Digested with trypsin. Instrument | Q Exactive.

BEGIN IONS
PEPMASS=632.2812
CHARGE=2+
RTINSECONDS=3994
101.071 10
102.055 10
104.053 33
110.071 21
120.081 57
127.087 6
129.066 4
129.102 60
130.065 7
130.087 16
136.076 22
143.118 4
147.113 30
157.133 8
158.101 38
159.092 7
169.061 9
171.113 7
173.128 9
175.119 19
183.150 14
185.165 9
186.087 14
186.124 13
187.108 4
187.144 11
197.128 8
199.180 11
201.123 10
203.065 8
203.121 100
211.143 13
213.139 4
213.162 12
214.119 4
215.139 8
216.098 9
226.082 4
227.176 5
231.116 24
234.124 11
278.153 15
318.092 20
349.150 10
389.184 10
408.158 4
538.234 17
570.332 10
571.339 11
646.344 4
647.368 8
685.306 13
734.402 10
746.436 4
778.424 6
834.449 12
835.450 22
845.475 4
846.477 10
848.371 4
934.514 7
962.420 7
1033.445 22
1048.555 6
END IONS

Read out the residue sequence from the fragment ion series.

A neutral mass of 1262.548 Da follows from the precursor at m/z 632.2812 with charge 2+.

The y series goes from the C-terminus, and its starting value is water plus a proton (19.018):
y1 147.113: +128.095 = K
y2 278.153: +131.040 = M
y4 538.234: +260.081 = tentatively E + M, order unknown
y5 685.306: +147.072 = F
y6 848.371: +163.065 = Y
y7 962.420: +114.049 = N
y8 1033.445: +71.025 = A
Beyond the last y ion, up to the whole peptide (MH+): 230.11 = tentatively E + T, or M + V, order unknown

Result: [230.11 Da]ANYF[260.081 Da]MK, incomplete where a mass is shown.

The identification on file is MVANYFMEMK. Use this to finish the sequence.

230.11 = MV (calculated 230.109)
260.081 = ME (calculated 260.083)
The peptide's calculated mass is 1262.550 Da.

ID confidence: very high
Ion assignments: 203.121 (a2) | 129.102 (y1-H2O) | 120.081 (immonium F) | 104.053 (immonium M) | 147.113 (y1) | 231.116 (b2) | 1033.445 (y8) | 136.076 (immonium Y) | 538.234 (y4) | 130.087 (y1-NH3) | 278.153 (y2) | 186.087 (int(AN)) | 685.306 (y5) | 389.184 (y3-H2O) | 349.150 (int(ANY)) | 102.055 (immonium E) | 962.420 (y7) | 171.113 (int(VA)) | 143.118 (int(VA-CO)) | 408.158 (int(FME)) | 848.371 (y6)